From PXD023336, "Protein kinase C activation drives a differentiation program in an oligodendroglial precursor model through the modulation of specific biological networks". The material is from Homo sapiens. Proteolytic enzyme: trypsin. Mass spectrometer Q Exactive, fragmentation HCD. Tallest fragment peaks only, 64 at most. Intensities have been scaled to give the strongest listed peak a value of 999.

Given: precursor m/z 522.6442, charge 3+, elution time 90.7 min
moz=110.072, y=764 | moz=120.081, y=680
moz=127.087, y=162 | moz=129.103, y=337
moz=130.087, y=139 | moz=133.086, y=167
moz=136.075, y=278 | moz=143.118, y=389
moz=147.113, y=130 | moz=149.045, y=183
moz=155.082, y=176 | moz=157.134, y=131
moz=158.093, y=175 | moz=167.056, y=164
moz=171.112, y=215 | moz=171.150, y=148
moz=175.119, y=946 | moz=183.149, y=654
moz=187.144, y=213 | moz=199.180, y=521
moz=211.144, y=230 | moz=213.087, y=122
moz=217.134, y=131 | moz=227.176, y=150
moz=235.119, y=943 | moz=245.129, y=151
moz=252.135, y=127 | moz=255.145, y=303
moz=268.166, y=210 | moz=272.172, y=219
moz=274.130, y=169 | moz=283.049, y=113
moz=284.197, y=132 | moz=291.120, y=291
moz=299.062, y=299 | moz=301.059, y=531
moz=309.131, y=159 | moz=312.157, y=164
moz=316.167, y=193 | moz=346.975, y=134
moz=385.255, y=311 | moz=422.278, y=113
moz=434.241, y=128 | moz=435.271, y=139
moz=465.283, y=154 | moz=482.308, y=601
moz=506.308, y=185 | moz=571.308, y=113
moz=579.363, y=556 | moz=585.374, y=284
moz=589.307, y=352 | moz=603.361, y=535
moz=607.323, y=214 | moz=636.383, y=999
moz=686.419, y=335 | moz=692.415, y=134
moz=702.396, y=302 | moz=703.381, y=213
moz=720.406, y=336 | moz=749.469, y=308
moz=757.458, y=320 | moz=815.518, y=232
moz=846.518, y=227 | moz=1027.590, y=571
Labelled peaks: 175.119 -> y1 +R, 385.255 -> y3 +PL, 482.308 -> y4 +P, 579.363 -> y5 +P, 636.383 -> y6 +G, 749.469 -> y7 +L, 846.518 -> y8 +P, 235.119 -> b2 +HP, 607.323 -> b6, 720.406 -> b7 +L, 158.093 -> y1-NH3, 465.283 -> y4-NH3, 589.307 -> b6-H2O, 702.396 -> b7-H2O, 252.135 -> internal GPP, 268.166 -> internal PLG, 110.072 -> imm H
What it could be:
* HPTALSLPLGPPPLR	0.99
Modifications: none; Chemical formula: C73H120N20O18; Precursor error: +1.2 ppm; Cleavages seen: 9 of 14; Neutral mass: 1564.911 Da; Order not fixed by the main ion series: H1-P2, T3-S6, P13-L14
Probably mixed in: LIGNHPDVLPFALR, charge 3, m/z 521.30; its peaks: 227.176 -> b2, 284.197 -> b3, 506.308 -> y4, 603.361 -> y5, 815.518 -> y7, 1027.590 -> y9